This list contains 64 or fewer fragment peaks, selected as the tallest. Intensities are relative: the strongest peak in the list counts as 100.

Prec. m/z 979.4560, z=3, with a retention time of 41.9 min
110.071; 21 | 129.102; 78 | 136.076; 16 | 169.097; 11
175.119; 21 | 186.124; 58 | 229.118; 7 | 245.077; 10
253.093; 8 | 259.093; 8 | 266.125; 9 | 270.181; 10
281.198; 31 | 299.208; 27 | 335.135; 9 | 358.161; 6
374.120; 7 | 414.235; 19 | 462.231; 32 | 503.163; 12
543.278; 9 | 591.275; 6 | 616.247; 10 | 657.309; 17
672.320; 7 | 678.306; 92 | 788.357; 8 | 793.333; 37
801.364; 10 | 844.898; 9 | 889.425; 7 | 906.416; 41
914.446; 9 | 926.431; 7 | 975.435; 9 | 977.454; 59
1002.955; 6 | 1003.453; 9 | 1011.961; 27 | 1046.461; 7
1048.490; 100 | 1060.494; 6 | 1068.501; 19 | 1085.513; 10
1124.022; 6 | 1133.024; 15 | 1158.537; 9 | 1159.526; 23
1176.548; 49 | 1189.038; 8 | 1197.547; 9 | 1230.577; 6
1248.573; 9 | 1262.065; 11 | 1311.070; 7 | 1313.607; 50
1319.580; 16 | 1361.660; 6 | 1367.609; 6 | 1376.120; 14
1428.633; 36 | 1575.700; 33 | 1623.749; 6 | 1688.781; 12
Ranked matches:
* GKLDEEELGNYLFDHQAALDSEGTER, probability 0.99
Molecular formula: C125H190N34O48
Calculated mass: 2935.3472 Da
Precursor error: -0.3 ppm
Bond coverage: 21 of 25
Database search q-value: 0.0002
Precursor neutral mass: 2935.346 Da
Termini: one end was not made by the enzyme
Order not fixed by the main ion series: G1-K2, G9-N10, G23-E25
Annotated peaks:
110.071; 21 (imm H) | 129.102; 78 (unknown) | 136.076; 16 (imm Y) | 169.097; 11 (b2-NH3)
175.119; 21 (y1) | 186.124; 58 (b2) | 229.118; 7 (internal LD) | 245.077; 10 (internal DE)
253.093; 8 (internal DH) | 259.093; 8 (internal EE) | 266.125; 9 (internal HQ) | 270.181; 10 (unknown)
281.198; 31 (b3-H2O) | 299.208; 27 (b3) | 335.135; 9 (internal GNY) | 358.161; 6 (internal LDE)
374.120; 7 (internal DEE) | 414.235; 19 (b4) | 462.231; 32 (y4) | 503.163; 12 (internal DEEE)
543.278; 9 (b5) | 591.275; 6 (y5) | 616.247; 10 (unknown) | 657.309; 17 (y12++)
672.320; 7 (b6) | 678.306; 92 (y6) | 788.357; 8 (y14++) | 793.333; 37 (y7)
801.364; 10 (b7) | 844.898; 9 (y15++) | 889.425; 7 (unknown) | 906.416; 41 (y8)
914.446; 9 (b8) | 926.431; 7 (y16++) | 975.435; 9 (unknown) | 977.454; 59 (y9)
1002.955; 6 (y18-H2O++) | 1003.453; 9 (y18-NH3++) | 1011.961; 27 (y18++) | 1046.461; 7 (unknown)
1048.490; 100 (y10) | 1060.494; 6 (unknown) | 1068.501; 19 (y19++) | 1085.513; 10 (b10)
1124.022; 6 (y20-H2O++) | 1133.024; 15 (y20++) | 1158.537; 9 (y11-H2O) | 1159.526; 23 (y11-NH3)
1176.548; 49 (y11) | 1189.038; 8 (y21-NH3++) | 1197.547; 9 (y21++) | 1230.577; 6 (unknown)
1248.573; 9 (b11) | 1262.065; 11 (y22++) | 1311.070; 7 (y23-NH3++) | 1313.607; 50 (y12)
1319.580; 16 (y23++) | 1361.660; 6 (b12) | 1367.609; 6 (y24-NH3++) | 1376.120; 14 (y24++)
1428.633; 36 (y13) | 1575.700; 33 (y14) | 1623.749; 6 (b14) | 1688.781; 12 (y15)

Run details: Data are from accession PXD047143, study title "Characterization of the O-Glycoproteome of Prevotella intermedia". The sample analysed here came from Prevotella intermedia ATCC 25611 = DSM 20706. Recorded for this sample: strain: ATCC 25611. Protease used: trypsin. Analysis was carried out on Orbitrap Fusion Lumos.